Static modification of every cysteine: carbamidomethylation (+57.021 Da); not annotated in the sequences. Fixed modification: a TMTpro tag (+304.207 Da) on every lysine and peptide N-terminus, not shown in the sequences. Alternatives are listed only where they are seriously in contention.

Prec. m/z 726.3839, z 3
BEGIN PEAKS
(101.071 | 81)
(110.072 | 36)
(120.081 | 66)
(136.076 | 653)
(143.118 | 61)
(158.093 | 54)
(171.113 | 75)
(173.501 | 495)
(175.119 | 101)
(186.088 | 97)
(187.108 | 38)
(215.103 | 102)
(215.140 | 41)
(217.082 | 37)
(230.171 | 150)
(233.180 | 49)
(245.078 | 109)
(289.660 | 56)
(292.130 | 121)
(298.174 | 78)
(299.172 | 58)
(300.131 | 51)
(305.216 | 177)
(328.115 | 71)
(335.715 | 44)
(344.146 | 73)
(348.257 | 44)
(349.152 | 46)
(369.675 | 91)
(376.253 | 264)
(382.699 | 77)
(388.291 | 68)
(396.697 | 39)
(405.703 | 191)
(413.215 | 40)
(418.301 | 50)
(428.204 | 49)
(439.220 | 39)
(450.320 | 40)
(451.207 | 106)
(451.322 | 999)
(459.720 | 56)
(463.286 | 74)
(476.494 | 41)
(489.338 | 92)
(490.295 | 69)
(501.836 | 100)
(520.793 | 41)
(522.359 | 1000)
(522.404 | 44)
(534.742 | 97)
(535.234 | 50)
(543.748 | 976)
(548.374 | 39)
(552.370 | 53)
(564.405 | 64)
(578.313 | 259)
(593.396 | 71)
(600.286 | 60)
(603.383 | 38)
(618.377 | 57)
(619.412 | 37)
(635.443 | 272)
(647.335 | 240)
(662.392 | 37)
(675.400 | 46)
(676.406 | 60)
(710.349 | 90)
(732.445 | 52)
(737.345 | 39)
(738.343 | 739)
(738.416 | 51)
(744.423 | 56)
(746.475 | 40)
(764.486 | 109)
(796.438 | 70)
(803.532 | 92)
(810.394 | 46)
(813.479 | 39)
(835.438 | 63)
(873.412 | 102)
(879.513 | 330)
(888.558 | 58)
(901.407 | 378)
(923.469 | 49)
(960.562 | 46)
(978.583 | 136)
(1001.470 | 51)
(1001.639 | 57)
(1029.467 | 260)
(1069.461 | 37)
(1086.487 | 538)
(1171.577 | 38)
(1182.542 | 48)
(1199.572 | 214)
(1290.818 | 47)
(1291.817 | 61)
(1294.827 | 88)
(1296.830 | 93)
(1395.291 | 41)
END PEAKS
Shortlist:
  ASDCYQGLVDELAK - almost certain, 99%
Modified residues: only the fixed ones; Mass error: -1.5 ppm; Matched intensity: 59%; Backbone bonds with an ion: 13 of 13; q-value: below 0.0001; Observed mass: 2176.130 Da
What each peak is: y2 522.359 | y1 451.322 | b4 738.343 | Imm-Y 136.076 | b7 1086.487 | b5 901.407 | y5 879.513 | y3 635.443 | b1 376.253 | b6 1029.467 | b3 578.313 | b8 1199.572 | cleaved tag 305.216 | y6 978.583 | internal YQ 292.130 | y4 764.486 | internal DE 245.078 | internal VD 215.103 | a5 873.412 | internal QG 186.088 | a4 710.349 | Imm-Q 101.071 | internal GL 171.113 | b2 463.286 | internal VDE 344.146 | internal GL-CO 143.118 | internal QGL 299.172 | internal QG-CO 158.093 | a6 1001.470 | b8-NH3 1182.542 | internal YQG 349.152 | a1 348.257 | y4-H2O 746.475 | internal VD-CO 187.108 | a8 1171.577 | internal DE-CO 217.082 | b7-NH3 1069.461

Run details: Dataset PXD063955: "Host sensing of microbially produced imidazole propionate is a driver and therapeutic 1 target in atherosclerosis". The sample was obtained from Mus musculus. Enzyme used for proteolysis: trypsin. Spectra from Orbitrap Fusion, fragmentation method HCD.